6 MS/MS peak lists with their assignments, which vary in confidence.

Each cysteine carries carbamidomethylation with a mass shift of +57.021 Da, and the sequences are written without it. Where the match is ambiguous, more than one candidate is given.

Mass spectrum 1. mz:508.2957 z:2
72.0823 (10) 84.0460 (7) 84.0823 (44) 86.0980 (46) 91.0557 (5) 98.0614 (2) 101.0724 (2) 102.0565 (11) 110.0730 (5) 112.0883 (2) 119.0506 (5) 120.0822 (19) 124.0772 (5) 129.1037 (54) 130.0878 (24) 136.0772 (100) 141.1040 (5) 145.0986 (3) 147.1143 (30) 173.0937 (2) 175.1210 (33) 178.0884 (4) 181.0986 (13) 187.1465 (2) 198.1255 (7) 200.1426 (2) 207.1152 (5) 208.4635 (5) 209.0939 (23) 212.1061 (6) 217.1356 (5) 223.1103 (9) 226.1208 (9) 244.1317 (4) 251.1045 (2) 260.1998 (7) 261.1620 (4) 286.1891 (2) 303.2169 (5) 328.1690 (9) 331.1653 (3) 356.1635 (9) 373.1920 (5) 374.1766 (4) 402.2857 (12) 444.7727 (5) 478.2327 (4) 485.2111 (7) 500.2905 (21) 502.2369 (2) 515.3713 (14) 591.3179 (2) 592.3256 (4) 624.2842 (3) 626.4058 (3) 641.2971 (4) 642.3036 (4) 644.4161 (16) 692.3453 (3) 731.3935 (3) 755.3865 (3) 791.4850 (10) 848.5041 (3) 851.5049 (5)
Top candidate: (ac)-LSEEIVRK [99%]
Precursor error: +5.8 ppm
Bonds covered: 5 of 7
Ion assignments:
- Imm-V, 72.08
- Imm-E-H2O, 84.05
- Imm-K-NH3, 84.08
- Imm-L/I, 86.10
- Imm-E, 102.06
- Imm-R-NH3, 112.09
- y1-H2O, 129.10
- y1-NH3, 130.09
- y1, 147.11
- y2-NH3, 286.19
- y2, 303.22
- y3, 402.29
- y4, 515.37
- y5-H2O, 626.41
- y5, 644.42

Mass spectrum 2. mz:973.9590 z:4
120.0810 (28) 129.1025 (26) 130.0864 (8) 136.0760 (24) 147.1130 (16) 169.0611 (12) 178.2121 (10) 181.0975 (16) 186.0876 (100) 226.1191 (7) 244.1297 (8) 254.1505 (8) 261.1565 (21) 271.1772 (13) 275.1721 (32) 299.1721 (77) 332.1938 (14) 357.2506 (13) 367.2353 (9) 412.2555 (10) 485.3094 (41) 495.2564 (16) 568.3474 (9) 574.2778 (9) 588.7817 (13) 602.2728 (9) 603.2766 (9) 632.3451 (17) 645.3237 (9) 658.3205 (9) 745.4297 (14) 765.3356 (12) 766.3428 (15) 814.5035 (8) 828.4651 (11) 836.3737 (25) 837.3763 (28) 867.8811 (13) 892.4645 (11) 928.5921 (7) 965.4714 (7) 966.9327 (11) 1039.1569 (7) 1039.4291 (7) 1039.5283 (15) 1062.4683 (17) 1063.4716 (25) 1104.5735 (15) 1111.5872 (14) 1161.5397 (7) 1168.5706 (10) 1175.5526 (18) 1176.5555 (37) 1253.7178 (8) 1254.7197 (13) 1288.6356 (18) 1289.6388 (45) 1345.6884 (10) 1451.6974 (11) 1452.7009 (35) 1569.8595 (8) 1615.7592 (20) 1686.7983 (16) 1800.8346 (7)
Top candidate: not identified

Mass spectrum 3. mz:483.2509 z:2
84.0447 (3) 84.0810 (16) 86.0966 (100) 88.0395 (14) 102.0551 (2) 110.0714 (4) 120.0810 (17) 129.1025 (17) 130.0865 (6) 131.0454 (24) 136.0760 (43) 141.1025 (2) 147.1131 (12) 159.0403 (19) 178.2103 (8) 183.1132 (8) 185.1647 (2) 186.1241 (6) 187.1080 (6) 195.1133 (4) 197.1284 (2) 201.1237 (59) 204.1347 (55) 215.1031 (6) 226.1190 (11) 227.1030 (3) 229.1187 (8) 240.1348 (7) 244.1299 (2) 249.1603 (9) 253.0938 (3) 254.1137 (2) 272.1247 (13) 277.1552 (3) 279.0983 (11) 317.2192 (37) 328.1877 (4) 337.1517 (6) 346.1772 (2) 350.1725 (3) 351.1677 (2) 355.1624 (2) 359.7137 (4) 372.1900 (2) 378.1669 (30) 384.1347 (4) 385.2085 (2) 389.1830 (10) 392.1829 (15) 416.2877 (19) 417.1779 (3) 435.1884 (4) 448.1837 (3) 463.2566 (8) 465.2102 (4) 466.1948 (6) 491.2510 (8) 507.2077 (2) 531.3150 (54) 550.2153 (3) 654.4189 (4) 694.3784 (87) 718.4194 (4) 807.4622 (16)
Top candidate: (ac)-DLYDVIGK with an M+1 precursor [90%]
Bonds covered: 7 of 7
Ion assignments:
- Imm-K-NH3, 84.08
- Imm-L/I, 86.10
- Imm-D, 88.04
- y1-H2O, 129.10
- y1-NH3, 130.09
- Imm-Y, 136.08
- y1, 147.11
- y2-H2O, 186.12
- y2-NH3, 187.11
- y2, 204.13
- int DV, 215.10
- int LY-CO, 249.16
- int LY, 277.16
- int YD, 279.10
- y3, 317.22
- int DVI, 328.19
- int YDV, 378.17
- int DVIG, 385.21
- int LYD, 392.18
- y4, 416.29
- int LYDV, 491.25
- y5, 531.32
- y6, 694.38
- y7, 807.46

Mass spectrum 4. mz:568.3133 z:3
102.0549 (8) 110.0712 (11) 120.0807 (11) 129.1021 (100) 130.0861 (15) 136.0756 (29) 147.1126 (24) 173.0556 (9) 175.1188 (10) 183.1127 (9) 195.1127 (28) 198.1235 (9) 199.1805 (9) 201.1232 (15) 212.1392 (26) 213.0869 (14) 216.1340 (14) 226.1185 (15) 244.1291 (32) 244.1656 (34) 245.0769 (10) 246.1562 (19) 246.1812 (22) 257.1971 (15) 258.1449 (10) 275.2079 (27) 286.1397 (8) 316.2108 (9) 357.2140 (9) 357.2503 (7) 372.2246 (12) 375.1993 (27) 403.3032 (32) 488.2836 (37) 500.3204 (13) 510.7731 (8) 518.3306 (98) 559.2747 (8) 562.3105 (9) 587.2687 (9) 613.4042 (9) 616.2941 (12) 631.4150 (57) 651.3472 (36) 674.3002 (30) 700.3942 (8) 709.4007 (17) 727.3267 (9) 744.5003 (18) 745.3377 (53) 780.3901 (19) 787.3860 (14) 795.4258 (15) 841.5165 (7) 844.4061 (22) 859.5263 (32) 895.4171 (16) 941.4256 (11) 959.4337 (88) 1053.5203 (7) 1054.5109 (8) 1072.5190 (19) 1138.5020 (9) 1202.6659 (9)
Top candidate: unidentified

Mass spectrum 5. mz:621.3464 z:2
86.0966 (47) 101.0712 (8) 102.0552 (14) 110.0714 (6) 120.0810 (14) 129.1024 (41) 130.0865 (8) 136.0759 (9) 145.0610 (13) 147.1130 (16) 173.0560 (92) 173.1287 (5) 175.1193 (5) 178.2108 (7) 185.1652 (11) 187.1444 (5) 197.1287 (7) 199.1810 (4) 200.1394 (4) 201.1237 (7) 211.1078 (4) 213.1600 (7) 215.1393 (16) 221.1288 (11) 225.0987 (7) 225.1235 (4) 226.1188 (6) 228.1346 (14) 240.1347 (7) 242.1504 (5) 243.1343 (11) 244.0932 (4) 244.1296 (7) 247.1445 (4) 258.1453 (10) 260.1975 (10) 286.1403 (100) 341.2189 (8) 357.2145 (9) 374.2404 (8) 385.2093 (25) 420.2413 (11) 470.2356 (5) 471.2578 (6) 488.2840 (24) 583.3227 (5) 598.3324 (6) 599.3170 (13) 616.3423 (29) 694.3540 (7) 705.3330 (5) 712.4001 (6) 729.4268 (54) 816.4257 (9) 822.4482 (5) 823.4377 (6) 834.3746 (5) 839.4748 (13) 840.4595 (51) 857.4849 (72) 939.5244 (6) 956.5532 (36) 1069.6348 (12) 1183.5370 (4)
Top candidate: (ac)-ELVQLQNNLK with an M+1 precursor [90%]
Bonds covered: 9 of 9
Ion assignments:
- Imm-L/I, 86.10
- Imm-Q, 101.07
- Imm-E, 102.06
- y1-H2O, 129.10
- y1-NH3, 130.09
- y1, 147.11
- int LV-CO, 185.17
- int VQ-CO, 200.14
- int LV, 213.16
- int VQ, 228.13
- int QL, 242.15
- y2, 260.20
- int LVQ, 341.22
- y3-NH3, 357.21
- y3, 374.24
- int LQNN, 470.24
- y4-NH3, 471.26
- y4, 488.28
- y5-NH3, 599.32
- y5, 616.34
- y6-NH3, 712.40
- y6, 729.43
- y7-NH3, 840.46
- y7, 857.48
- y8-NH3, 939.52
- y8, 956.55
- y9, 1069.63

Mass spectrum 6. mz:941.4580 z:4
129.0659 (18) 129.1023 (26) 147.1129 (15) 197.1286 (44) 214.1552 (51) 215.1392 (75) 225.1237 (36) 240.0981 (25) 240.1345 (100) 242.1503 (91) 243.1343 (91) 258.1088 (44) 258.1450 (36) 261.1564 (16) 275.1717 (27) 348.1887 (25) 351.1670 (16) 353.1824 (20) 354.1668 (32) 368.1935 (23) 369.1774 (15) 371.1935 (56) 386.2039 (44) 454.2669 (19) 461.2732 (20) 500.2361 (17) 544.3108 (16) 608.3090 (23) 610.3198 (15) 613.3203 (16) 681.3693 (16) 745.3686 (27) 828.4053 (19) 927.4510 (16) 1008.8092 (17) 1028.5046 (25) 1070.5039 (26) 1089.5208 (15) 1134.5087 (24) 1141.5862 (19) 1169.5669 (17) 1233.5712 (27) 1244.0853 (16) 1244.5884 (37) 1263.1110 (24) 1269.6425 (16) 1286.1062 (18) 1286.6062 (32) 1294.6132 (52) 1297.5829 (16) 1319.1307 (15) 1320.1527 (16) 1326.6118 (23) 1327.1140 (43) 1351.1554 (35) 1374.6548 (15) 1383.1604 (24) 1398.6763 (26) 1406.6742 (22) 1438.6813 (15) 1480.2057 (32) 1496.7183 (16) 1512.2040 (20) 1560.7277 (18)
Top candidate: none found

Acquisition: The sample was taken from Borreliella burgdorferi.